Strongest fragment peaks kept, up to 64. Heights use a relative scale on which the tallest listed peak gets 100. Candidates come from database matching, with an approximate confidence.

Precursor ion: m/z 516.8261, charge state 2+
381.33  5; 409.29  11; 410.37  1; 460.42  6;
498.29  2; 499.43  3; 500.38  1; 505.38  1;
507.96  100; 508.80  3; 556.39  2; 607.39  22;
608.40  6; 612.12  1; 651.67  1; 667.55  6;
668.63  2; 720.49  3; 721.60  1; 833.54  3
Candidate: QALIFSILK (confidence 99%)
Modifications: none; Calculated monoisotopic mass: 1031.6379 Da; Precursor error: -0.3 ppm; Matched intensity: 85%; Neutral mass: 1031.638 Da; Order taken from the database: Q1-A2, S6-K9
Annotated peaks: 460.42 -> y4, 607.39 -> y5, 720.49 -> y6, 833.54 -> y7, 409.29 -> b4-NH3, 507.96 -> prec-H2O^2, 410.37 -> b4-NH3 M+1, 608.40 -> y5 M+1, 721.60 -> y6 M+1

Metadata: Organisms in this study: Bathymodiolus thermophilus and Bathymodiolus azoricus. The sample: material: gill tissue. Digestion was done with trypsin. Low-resolution MS/MS; allow 0.5 m/z on fragment masses.